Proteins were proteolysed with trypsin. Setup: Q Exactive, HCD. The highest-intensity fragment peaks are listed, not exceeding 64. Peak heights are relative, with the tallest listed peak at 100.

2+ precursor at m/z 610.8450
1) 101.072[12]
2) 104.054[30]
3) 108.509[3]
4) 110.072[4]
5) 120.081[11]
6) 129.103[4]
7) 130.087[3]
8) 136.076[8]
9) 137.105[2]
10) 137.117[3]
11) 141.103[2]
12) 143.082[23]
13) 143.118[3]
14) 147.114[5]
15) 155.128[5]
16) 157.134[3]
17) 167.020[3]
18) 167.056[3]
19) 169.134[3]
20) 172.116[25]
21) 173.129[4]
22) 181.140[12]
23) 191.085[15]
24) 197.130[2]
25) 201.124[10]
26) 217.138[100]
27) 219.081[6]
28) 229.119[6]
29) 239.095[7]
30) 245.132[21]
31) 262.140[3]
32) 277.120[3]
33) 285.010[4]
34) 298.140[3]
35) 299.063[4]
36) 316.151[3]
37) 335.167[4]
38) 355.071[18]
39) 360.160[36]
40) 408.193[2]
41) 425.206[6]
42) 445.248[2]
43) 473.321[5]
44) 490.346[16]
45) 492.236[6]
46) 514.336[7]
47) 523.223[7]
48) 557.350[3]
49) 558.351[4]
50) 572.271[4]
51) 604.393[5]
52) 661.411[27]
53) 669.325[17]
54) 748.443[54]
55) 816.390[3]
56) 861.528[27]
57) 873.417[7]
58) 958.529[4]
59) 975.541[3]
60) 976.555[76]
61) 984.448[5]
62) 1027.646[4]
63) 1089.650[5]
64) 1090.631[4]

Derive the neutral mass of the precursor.
1219.675 Da = 2 × (m/z − 1.00728).

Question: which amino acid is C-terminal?
Arginine (R)

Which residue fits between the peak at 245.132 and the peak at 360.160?
The spacing of 115.028 matches aspartate (D), whose residue mass is 115.027.

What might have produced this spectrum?
MIDLSGNPVLR[Label:13C(6)]
Certainty: 99%

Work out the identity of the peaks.
181.140  y1
490.346  y4
604.393  y5
661.411  y6
748.443  y7
861.528  y8
976.555  y9
245.132  b2
360.160  b3
473.321  y4-NH3
217.138  a2
169.134  internal PV-CO
173.129  internal LS-CO
197.130  internal PV
201.124  internal LS
229.119  internal ID
298.140  internal DLS-H2O
316.151  internal DLS
104.054  immonium M